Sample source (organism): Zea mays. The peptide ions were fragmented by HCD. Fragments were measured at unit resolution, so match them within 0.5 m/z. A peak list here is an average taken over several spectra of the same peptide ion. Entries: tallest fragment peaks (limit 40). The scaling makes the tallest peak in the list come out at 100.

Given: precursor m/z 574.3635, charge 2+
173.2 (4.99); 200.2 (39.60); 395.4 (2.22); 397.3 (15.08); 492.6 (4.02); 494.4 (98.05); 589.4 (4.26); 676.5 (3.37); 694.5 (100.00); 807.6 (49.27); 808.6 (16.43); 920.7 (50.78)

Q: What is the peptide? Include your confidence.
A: QVLLSLPHIK
Confidence in the match: very high

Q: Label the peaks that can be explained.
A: 200.2 is a2; 395.4 is y7-H2O 2+; 397.3 is y3; 494.4 is y4; 589.4 is y5-H2O; 676.5 is y6-H2O; 694.5 is y6; 807.6 is y7; 808.6 is y7 isotope; 920.7 is y8

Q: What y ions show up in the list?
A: y3, y4, y6, y7 and y8.

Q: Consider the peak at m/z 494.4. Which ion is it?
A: m/z 494.4 is due to y4, that is, the last 4 residues (PHIK), charge 1+.

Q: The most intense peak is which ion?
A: For m/z 694.5, the assignment is y6: the last 6 residues (SLPHIK), charge 1+.